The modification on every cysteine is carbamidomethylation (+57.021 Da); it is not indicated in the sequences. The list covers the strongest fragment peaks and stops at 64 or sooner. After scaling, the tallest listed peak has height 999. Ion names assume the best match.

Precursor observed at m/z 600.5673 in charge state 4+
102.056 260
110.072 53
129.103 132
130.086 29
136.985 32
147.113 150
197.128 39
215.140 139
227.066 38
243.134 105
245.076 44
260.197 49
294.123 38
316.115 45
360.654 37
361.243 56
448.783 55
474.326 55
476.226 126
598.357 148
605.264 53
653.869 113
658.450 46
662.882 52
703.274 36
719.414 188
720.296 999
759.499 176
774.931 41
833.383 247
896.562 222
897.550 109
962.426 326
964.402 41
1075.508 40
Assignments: 147.113 is y1 +K, 260.197 is y2 +L, 361.243 is y3 +T, 474.326 is y4 +L, 658.450 is y6 +AI, 759.499 is y7 +T, 896.562 is y8 +H, 448.783 is y8^2+, 598.357 is y11^2+ +DAI, 662.882 is y12^2+ +E, 719.414 is y13^2+ +L, 476.226 is b3 +[+42.0106]-RYN, 605.264 is b4 +E, 720.296 is b5 +D, 360.654 is b5^2+, 833.383 is b6 +L, 962.426 is b7 +E, 1075.508 is b8 +L, 129.103 is y1-H2O, 130.086 is y1-NH3, 653.869 is y12-H2O^2+, 774.931 is y14-H2O^2+, 703.274 is b5-NH3, 197.128 is LT-H2O internal, 215.140 is LT internal, 227.066 is ED-H2O internal, 243.134 is LE internal, 245.076 is ED internal, 316.115 is EDA internal, 102.056 is imm E, 110.072 is imm H
Proposed peptides:
* [+42.0106]-RYNEDLELEDAIHTAILTLK: highly likely, 85%
* something unlisted: less likely, 15%
Modifications: acetylation on the N-terminus
Formula: C106H171N27O36
Monoisotopic mass: 2398.2380 Da
Precursor error: +0.9 ppm
Backbone bonds with an ion: 14 of 19

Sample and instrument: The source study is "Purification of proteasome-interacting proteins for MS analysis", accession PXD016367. The sample derives from Homo sapiens. Proteins were digested with trypsin. Spectra from Q Exactive, fragmentation method HCD.